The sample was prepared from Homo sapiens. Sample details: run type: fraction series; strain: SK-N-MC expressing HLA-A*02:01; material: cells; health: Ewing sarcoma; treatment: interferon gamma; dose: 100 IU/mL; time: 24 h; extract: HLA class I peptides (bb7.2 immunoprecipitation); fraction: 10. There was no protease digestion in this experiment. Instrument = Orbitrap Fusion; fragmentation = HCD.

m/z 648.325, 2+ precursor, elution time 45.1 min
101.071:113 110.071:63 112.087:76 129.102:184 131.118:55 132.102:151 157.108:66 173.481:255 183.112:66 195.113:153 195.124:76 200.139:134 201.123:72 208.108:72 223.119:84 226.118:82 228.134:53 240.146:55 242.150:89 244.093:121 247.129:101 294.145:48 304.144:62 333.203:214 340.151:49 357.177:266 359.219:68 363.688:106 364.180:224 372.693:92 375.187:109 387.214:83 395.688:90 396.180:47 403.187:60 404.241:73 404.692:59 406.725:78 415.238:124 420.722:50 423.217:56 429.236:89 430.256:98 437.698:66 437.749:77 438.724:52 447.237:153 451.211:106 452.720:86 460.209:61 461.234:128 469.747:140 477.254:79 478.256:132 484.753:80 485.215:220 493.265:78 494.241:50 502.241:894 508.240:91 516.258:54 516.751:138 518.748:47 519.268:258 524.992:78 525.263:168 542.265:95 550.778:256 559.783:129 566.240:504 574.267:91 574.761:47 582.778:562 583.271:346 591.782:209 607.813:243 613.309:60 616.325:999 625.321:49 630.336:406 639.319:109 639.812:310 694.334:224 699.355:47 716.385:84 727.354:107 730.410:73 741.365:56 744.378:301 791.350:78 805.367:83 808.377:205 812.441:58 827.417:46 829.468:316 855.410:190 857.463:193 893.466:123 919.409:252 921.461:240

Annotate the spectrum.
{"y1 +L": 132.102, "y2 +D": 247.129, "y3 +Q": 375.187, "y6 +KNL": 730.410, "y7²⁺ +D": 423.217, "b2 +RM(+15.99)": 304.144, "b3 +F": 451.211, "b4 +D": 566.240, "b5 +K": 694.334, "b6 +N": 808.377, "b6²⁺": 404.692, "b7 +L": 921.461, "b7²⁺": 461.234, "b8²⁺ +Q": 525.263, "b9²⁺ +D": 582.778, "y3-H2O": 357.177, "b2-CH4SO": 240.146, "b3-CH4SO": 387.214, "b4-CH4SO": 502.241, "b5-CH4SO": 630.336, "b6-CH4SO": 744.378, "b6-NH3": 791.350, "b6-H2O²⁺": 395.688, "b6-NH3²⁺": 396.180, "b7-CH4SO": 857.463, "b7-NH3²⁺": 452.720, "b8-H2O²⁺": 516.258, "b8-NH3²⁺": 516.751, "b9-NH3²⁺": 574.267, "a7": 893.466, "precursor-CH4SO²⁺": 616.325, "precursor-H2O²⁺": 639.319, "precursor-NH3²⁺": 639.812, "imm Q": 101.071, "imm R-NH3": 112.087}

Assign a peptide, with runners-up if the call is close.
RM(+15.99)FDKNLQDL, confident